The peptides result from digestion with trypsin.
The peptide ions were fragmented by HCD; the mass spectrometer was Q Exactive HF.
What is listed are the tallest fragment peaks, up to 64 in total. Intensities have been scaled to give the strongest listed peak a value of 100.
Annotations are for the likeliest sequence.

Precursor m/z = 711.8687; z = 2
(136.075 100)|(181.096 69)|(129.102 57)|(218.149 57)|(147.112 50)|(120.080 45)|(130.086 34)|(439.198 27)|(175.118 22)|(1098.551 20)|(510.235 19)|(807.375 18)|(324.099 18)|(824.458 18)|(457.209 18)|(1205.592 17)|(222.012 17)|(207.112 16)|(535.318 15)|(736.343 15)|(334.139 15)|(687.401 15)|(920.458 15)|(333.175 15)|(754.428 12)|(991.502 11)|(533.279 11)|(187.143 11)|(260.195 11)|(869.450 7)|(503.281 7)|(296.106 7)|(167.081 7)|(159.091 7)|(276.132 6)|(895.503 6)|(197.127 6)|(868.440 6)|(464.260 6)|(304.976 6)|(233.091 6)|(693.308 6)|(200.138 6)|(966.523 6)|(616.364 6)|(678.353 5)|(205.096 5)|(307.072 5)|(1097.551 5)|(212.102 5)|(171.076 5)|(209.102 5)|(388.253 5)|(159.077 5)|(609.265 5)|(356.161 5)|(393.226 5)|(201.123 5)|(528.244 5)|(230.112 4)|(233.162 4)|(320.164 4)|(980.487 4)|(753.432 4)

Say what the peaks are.
147.112 [y1 +K], 218.149 [y2 +A], 333.175 [y3 +D], 503.281 [y5 +AV], 616.364 [y6 +L], 687.401 [y7 +A], 824.458 [y8 +H], 895.503 [y9 +A], 966.523 [y10 +A], 356.161 [b3 +(pyro)-QML], 457.209 [b4 +T], 528.244 [b5 +A], 736.343 [b7 +AH], 807.375 [b8 +A], 920.458 [b9 +L], 991.502 [b10 +A], 1205.592 [b12 +VD], 129.102 [y1-18], 130.086 [y1-17], 200.138 [y2-18], 201.123 [y2-17], 439.198 [b4-18], 510.235 [b5-18]

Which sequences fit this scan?
(pyro)-QMLTAAHALAVDAK
How sure: 0.99
Other candidates: -

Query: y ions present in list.
y1, y2, y3, y5, y6, y7, y8, y9 and y10.

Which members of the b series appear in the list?
b3, b4, b5, b7, b8, b9, b10 and b12.

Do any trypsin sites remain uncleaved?
Missed cleavages: none.